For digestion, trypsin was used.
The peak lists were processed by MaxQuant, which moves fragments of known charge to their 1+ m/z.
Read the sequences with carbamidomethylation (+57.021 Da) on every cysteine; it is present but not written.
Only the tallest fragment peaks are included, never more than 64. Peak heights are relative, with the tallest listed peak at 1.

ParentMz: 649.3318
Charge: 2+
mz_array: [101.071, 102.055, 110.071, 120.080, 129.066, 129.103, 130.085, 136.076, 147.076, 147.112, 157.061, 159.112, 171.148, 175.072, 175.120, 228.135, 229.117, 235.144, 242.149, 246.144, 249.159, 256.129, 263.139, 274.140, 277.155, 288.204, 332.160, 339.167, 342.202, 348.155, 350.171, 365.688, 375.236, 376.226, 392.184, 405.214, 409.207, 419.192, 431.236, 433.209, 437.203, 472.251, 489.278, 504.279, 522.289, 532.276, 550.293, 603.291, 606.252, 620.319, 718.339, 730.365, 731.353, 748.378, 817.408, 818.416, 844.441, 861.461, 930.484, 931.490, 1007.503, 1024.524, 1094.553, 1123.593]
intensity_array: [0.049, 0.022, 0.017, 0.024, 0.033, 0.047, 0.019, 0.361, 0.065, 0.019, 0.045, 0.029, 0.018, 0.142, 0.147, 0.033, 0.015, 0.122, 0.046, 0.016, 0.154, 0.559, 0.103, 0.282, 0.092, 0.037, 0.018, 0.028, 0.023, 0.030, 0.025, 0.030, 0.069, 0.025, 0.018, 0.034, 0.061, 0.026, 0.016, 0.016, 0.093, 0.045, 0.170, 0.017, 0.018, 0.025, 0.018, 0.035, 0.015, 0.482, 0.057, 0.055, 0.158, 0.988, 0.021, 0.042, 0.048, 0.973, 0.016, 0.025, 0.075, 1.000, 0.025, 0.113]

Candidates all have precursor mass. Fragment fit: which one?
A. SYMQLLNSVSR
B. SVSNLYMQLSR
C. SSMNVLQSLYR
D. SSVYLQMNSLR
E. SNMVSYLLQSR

SSVYLQMNSLR (D). Totals of matched b and y ions: 1 for A, 4 for B, 3 for C, 14 for D and 1 for E.

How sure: 99%
Matched peaks:
ion	m/z
y1	175.12
y2	288.20
y3	375.24
y4	489.28
y5	620.32
y6	748.38
y7	861.46
y7^2+	431.24
y8	1024.52
y9	1123.59
b2	175.07
b3	274.14
b4	437.20
b5	550.29
y4-NH3	472.25
y5-NH3	603.29
y6-H2O	730.37
y6-NH3	731.35
y6-H2O^2+	365.69
y7-NH3	844.44
y8-NH3	1007.50
b2-H2O	157.06
b3-H2O	256.13
b4-H2O	419.19
b5-H2O	532.28
a2	147.08
a3	246.14
a4	409.21
a5	522.29
internal VY-CO	235.14
internal LQ	242.15
internal YL-CO	249.16
internal VY	263.14
internal YL	277.16
internal SVY-H2O	332.16
internal SVY	350.17
internal VYL	376.23
internal YLQ	405.21
internal VYLQ	504.28
immonium Q	101.07
immonium Y	136.08